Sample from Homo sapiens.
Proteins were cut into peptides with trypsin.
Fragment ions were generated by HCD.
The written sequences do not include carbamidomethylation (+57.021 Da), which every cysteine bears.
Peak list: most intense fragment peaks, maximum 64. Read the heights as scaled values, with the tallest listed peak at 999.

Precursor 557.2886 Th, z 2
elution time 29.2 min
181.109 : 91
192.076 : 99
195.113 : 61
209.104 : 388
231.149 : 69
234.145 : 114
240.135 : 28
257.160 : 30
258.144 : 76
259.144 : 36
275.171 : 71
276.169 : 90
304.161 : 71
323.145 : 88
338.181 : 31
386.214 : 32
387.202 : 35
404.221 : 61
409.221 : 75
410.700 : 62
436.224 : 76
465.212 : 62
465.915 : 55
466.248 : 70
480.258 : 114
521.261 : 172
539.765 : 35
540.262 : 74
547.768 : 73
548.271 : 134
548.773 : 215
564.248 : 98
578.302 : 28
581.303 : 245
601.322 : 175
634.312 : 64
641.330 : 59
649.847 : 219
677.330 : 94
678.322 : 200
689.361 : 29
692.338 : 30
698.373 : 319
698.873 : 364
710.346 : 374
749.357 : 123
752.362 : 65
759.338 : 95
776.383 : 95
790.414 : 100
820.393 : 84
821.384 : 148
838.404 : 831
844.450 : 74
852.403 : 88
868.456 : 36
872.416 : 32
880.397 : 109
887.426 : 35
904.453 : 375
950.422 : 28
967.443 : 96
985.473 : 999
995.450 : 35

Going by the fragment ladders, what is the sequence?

Precursor (2+) at m/z 557.2886: neutral mass 1112.563 Da.

y ions in order from the C-terminus, measured from water plus a proton (19.018):
y2 338.181: +319.163 = perhaps R + Y (order unknown)
y3 409.221: +71.040 = A
y4 480.258: +71.037 = A
y5 581.303: +101.045 = T
y6 710.346: +129.043 = maybe E
y7 838.404: +128.058 = Q
y8 985.473: +147.069 = F
MH+ exceeds the last y ion by 128.10, corresponding to K

b series (read from the N-terminus; start 1.007, a proton):
b2 276.169: +275.162 = perhaps F + K (order unknown)
b ion 634.312: +358.143 = a stretch of undetermined residues
b ion 776.383: +142.071 = maybe A + A
From the last b ion to the whole peptide (MH+ - H2O): 319.18 = perhaps R + Y (order unknown)

These steps get as far as KFQ<gap 129.043>TAA<gap 319.163>, leaving the gaps open.

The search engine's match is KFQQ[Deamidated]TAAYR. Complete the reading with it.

129.043: Q[Deamidated], 129.043 by calculation
319.163: YR, 319.164 by calculation
Calculated mass 1112.561 Da; observed 1112.563 Da.

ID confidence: confident
Matched peaks:
m/z 985.47: y8
m/z 838.40: y7
m/z 710.35: y6
m/z 581.30: y5
m/z 548.77: p-NH3^2
m/z 821.38: y7-NH3
m/z 480.26: y4
m/z 776.38: b7
m/z 276.17: b2
m/z 820.39: y7-H2O
m/z 409.22: y3
m/z 634.31: b5
m/z 410.70: y7-H2O^2
m/z 259.14: b2-NH3
m/z 387.20: b3-NH3
m/z 386.21: b3-H2O
m/z 338.18: y2
m/z 692.34: y6-H2O